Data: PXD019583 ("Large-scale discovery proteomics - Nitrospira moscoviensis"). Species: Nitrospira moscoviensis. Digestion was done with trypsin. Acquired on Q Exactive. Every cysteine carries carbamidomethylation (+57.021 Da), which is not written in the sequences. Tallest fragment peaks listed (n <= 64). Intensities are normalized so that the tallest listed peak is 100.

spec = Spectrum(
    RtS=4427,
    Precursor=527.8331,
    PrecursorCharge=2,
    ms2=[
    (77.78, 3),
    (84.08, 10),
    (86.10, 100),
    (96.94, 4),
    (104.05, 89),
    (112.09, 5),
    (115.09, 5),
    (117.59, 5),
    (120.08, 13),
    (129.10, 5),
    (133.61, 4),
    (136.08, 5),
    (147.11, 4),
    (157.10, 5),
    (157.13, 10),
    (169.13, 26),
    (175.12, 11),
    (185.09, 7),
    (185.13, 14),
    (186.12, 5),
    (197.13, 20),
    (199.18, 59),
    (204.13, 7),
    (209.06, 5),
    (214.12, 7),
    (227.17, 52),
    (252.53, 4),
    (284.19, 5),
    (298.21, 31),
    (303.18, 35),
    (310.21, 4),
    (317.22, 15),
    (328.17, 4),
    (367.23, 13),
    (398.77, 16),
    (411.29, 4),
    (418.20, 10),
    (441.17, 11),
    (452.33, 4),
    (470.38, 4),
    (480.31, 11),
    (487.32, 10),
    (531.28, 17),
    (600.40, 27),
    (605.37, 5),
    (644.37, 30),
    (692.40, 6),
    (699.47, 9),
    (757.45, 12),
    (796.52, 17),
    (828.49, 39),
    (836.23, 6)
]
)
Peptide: LLAILLDAGR
Est. probability: 0.99
Competing matches: none in contention
Modifications: none
Share of listed intensity explained: 52%
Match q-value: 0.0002
Taxon: Nitrospira moscoviensis
Precursor neutral mass: 1053.652 Da
Marked peaks: 86.10 [imm. L/I]; 199.18 [a2]; 227.17 [b2]; 828.49 [y8]; 303.18 [y3]; 298.21 [b3]; 644.37 [y6]; 531.28 [y5]; 185.13 [internal LA]; 757.45 [y7]; 175.12 [y1]; 157.13 [internal LA-CO]; 418.20 [y4]; 112.09 [imm. R-NH3]; 411.29 [b4]
Apparently also in the isolation window: AGMPVLGILGK (2+), giving 147.11 [y1]; 204.13 [y2]; 317.22 [y3]; 487.32 [y5]; 600.40 [y6]; 796.52 [y8]